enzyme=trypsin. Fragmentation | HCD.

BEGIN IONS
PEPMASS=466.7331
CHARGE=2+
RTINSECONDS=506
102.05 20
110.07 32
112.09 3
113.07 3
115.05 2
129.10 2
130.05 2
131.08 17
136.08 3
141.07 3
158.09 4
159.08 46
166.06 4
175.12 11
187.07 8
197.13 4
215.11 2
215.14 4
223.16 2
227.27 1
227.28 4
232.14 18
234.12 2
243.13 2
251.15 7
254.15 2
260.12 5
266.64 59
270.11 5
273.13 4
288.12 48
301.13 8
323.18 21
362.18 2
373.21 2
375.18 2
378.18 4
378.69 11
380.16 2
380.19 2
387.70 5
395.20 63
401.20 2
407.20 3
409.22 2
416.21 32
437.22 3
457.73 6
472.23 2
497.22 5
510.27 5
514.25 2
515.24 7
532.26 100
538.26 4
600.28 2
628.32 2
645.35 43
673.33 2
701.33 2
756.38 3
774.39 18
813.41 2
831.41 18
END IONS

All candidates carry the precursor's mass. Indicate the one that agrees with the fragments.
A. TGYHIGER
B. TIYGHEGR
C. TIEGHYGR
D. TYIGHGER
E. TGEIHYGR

E (TGEIHYGR). Matches among the b and y ions: 6 for A, 6 for B, 11 for C, 3 for D and 16 for E.

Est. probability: 99%
What each peak is:
532.26	y(4)
395.20	y(3)
266.64	y(4)²⁺
288.12	b(3)
159.08	b(2)
645.35	y(5)
416.21	y(7)²⁺
110.07	Imm-H
323.18	y(5)²⁺
102.05	Imm-E
831.41	y(7)
232.14	y(2)
774.39	y(6)
131.08	a(2)
378.69	y(6)-H2O²⁺
175.12	y(1)
301.13	int(HY)
187.07	int(GE)
251.15	int(IH)
515.24	y(4)-NH3
457.73	prec-H2O²⁺
387.70	y(6)²⁺
510.27	a(5)
270.11	b(3)-H2O
260.12	a(3)
378.18	y(3)-NH3
273.13	int(HY-CO)
538.26	b(5)
158.09	y(1)-NH3
215.14	int(EI-CO)
141.07	b(2)-H2O
756.38	y(6)-H2O
136.08	Imm-Y
112.09	Imm-R-NH3
437.22	int(GEIH)
407.20	y(7)-H2O²⁺
380.19	int(EIH)
362.18	int(EIH-H2O)
215.11	y(2)-NH3
401.20	b(4)
223.16	int(IH-CO)
628.32	y(5)-NH3
373.21	a(4)
673.33	a(6)
813.41	y(7)-H2O
514.25	y(4)-H2O
243.13	int(EI)
701.33	b(6)